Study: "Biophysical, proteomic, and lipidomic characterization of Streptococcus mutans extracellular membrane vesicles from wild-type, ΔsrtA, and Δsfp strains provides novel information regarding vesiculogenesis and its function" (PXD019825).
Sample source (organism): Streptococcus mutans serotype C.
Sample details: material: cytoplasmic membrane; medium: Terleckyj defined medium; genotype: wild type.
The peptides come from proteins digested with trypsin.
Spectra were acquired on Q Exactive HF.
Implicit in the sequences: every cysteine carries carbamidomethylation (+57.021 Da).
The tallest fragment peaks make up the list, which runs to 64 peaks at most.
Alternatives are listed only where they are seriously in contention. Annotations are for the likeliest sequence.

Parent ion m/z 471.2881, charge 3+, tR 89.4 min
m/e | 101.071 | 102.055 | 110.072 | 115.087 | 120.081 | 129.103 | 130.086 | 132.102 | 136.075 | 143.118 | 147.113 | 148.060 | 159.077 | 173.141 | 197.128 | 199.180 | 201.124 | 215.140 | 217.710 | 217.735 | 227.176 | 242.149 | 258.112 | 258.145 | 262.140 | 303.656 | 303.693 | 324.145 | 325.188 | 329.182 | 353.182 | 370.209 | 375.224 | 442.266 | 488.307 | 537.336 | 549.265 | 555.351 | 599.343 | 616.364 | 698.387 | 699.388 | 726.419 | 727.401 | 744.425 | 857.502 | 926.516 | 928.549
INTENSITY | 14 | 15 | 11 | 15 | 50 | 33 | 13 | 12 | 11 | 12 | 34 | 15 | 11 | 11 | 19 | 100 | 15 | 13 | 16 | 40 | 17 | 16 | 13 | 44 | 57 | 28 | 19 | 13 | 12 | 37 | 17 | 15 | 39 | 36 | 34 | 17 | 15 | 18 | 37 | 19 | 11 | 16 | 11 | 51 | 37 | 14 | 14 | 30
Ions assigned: immonium Q at 101.071, y1-H2O+ at 129.103, y1-NH3+ at 130.086, y1+ at 147.113, TG internal at 159.077, IT-H2O internal at 197.128, a2+ at 199.180, IT internal at 215.140, b2+ at 227.176, IQ internal at 242.149, TGV internal at 258.145, y2+ at 262.140, TGVA internal at 329.182, IQQ internal at 370.209, y3+ at 375.224, y4+ at 488.307, b6-H2O+ at 537.336, b6+ at 555.351, y5-NH3+ at 599.343, y5+ at 616.364, y6-H2O+ at 726.419, y6-NH3+ at 727.401, y6+ at 744.425, y7+ at 857.502, y8+ at 928.549
Call: LITGVAIQQLIDK [0.99]
Modifications: none | Bond coverage: 9 of 12 | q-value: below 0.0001 | Taxon: Streptococcus mutans | Precursor neutral mass: 1410.842 Da